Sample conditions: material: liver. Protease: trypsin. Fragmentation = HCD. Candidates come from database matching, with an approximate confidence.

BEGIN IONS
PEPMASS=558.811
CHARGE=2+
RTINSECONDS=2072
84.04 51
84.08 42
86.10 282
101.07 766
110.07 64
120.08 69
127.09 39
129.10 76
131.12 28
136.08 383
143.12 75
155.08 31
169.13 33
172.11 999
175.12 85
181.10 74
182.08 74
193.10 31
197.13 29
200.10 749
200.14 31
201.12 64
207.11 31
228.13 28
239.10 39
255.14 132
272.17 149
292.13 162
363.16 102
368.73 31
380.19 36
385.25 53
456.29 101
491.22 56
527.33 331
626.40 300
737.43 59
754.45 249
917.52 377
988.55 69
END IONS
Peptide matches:
* (cam)-AAYQVAALPR (85%)
Modified residues: carbamidomethylation on the N-terminus
Molecular formula: C50H81N15O14
Calculated monoisotopic mass: 1115.6087 Da
Share of listed intensity explained: 86%
Bonds covered: 9 of 9
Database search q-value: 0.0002
Observed mass: 1115.607 Da
What each peak is: 172.11 is a2+; 101.07 is a1+; 200.10 is b2+; 136.08 is imm. Y; 917.52 is y8+; 527.33 is y5+; 626.40 is y6+; 86.10 is imm. L/I; 754.45 is y7+; 292.13 is internal-YQ; 272.17 is y2+; 255.14 is y2-NH3+; 363.16 is b3+; 456.29 is y4+; 175.12 is y1+; 988.55 is y9+; 737.43 is y7-NH3+; 491.22 is b4+; 385.25 is y3+; 84.04 is imm. Q-NH3; 200.14 is internal-QV-CO; 228.13 is internal-QV